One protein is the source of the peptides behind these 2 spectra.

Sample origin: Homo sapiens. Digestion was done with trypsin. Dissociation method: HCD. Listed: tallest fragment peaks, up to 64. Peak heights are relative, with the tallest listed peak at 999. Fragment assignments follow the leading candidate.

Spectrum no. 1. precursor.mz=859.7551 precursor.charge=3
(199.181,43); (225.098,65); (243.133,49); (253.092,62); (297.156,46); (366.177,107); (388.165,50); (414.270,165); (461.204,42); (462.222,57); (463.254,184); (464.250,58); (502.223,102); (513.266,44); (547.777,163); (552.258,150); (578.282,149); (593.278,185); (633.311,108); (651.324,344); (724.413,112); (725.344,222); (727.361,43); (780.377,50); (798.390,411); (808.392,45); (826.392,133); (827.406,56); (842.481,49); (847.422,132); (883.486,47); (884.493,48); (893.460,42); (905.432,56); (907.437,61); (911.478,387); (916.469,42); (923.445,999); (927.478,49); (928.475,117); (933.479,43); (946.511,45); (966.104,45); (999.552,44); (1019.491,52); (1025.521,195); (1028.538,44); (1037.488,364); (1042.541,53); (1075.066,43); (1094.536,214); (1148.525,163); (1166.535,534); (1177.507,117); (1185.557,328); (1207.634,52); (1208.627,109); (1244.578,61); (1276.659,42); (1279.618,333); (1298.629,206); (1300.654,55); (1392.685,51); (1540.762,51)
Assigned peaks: 225.098 = a2, 243.133 = int(IE), 253.092 = b2, 366.177 = b3, 388.165 = int(INC(+57.02)), 461.204 = int(PTFD), 462.222 = y8^2, 463.254 = y4, 513.266 = b8^2, 552.258 = b4, 578.282 = y5, 593.278 = b9^2, 633.311 = b5-H2O, 651.324 = b5, 725.344 = y6, 780.377 = b6-H2O, 798.390 = b6, 808.392 = y7-H2O, 826.392 = y7, 883.486 = a7, 884.493 = a7 13C, 893.460 = b7-H2O, 905.432 = y8-H2O, 911.478 = b7, 923.445 = y8, 1019.491 = y9-H2O, 1025.521 = b8, 1037.488 = y9, 1148.525 = y10-H2O, 1166.535 = y10, 1185.557 = b9, 1279.618 = y11, 1298.629 = b10, 1392.685 = y12, 1540.762 = b12
Proposed peptide: N(+0.98)HIWVFINC(+57.02)LIENPTFDSQTK
Match confidence: very strong, 99%
Other contenders: nothing close

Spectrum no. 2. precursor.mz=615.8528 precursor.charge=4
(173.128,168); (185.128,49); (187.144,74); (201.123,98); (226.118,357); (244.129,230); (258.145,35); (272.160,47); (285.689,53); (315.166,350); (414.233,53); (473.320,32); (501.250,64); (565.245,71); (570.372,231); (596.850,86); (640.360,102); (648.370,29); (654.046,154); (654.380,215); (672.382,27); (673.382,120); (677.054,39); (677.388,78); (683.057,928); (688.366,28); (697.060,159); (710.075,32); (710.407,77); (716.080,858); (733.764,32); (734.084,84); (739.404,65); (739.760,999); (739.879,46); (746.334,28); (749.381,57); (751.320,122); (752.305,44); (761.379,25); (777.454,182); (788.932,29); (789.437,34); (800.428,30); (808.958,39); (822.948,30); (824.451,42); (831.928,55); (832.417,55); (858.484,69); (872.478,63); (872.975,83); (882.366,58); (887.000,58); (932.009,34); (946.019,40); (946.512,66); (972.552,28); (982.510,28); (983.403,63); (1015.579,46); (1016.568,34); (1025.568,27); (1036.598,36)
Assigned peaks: 185.128 = int(LA), 226.118 = b2-H2O, 244.129 = b2, 258.145 = int(AVS), 285.689 = y5^2, 315.166 = b3, 414.233 = b4, 473.320 = y4, 570.372 = y5, 596.850 = y10^2, 654.046 = y18^3, 654.380 = y18^3 13C, 683.057 = y19^3, 716.080 = y20^3, 739.760 = y21^3, 777.454 = y22^3, 808.958 = y14-NH3^2, 822.948 = b16^2, 858.484 = y15-NH3^2, 872.478 = b17^2, 872.975 = b17^2 13C, 887.000 = y16-NH3^2, 946.019 = b18^2, 1036.598 = y9
Proposed peptide: (+43.01)-SLAVSGLGVIGRDRYGVFPLRGK
Match confidence: very strong, 99%
Other contenders: nothing close

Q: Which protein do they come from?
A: DNA topoisomerase 2-beta (TOP2B, Q02880).